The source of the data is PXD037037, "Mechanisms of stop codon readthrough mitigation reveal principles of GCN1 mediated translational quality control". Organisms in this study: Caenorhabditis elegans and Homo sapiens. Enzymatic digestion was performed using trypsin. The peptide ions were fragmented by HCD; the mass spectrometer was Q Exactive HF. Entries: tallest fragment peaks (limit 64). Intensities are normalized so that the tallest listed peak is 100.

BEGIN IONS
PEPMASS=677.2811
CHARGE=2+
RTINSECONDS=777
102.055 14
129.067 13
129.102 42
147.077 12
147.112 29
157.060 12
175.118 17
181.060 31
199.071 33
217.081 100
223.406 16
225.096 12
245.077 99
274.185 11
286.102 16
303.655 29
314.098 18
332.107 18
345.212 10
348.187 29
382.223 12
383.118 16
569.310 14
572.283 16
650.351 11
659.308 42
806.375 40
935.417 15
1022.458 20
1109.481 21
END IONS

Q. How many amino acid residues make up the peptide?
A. Length: 12 residues.

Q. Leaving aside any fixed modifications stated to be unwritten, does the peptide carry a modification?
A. No, none to report.

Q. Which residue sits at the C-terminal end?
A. It is lysine (K).

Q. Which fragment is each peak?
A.
147.112 → y1
348.187 → y3
572.283 → y5
659.308 → y6
806.375 → y7
935.417 → y8
1022.458 → y9
1109.481 → y10
245.077 → b2
332.107 → b3
129.102 → y1-H2O
314.098 → b3-H2O
217.081 → a2
225.096 → int(SH)
102.055 → immonium E

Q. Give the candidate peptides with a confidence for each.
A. DESSEFSSHSNK (prob. 99%)

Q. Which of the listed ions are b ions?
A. b2 and b3.

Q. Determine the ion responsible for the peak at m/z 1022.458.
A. m/z 1022.458 is y9: the last 9 residues (SEFSSHSNK), charge 1+.

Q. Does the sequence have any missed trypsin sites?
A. No site was missed.

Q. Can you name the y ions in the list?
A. y1, y3, y5, y6, y7, y8, y9 and y10.